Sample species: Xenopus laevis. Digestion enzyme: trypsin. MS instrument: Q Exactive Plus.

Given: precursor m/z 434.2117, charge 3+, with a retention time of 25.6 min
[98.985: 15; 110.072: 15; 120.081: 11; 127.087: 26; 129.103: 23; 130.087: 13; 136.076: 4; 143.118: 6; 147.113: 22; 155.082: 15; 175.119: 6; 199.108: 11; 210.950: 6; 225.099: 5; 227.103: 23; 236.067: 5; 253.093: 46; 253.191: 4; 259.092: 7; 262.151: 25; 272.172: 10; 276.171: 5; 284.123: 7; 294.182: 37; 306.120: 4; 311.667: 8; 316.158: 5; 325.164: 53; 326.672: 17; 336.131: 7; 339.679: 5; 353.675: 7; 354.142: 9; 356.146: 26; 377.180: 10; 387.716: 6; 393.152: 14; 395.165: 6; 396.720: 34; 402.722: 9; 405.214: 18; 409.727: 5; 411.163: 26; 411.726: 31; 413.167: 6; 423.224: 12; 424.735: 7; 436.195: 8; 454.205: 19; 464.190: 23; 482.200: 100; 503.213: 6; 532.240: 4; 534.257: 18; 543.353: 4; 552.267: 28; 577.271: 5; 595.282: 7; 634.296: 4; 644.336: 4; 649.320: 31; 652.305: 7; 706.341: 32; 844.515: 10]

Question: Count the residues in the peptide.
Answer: Length: 12 residues.

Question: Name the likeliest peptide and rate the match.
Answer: DHTGALGPEEFK - near certain

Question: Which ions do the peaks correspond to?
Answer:
110.07 imm. H
120.08 imm. F
127.09 int. GP-28
129.10 y1-18
130.09 y1-17
147.11 y1
155.08 int. GP
199.11 int. PE-28
225.10 a2
227.10 int. PE
253.09 b2
259.09 int. EE
276.17 y2-18
284.12 int. GPE
294.18 y2
316.16 y5-18^2
325.16 y5^2
336.13 b3-18
353.68 y6^2
354.14 b3
356.15 int. PEE
393.15 b4-18
405.21 y3-18
411.16 b4
413.17 int. GPEE
423.22 y3
454.21 a5
464.19 b5-18
482.20 b5
503.21 int. PEEF
534.26 y4-18
552.27 y4
577.27 b6-18
595.28 b6
634.30 b7-18
649.32 y5
652.31 b7
706.34 y6

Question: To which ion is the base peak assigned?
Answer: Identity of m/z 482.200: b5 - the first 5 residues (DHTGA), charge 1+.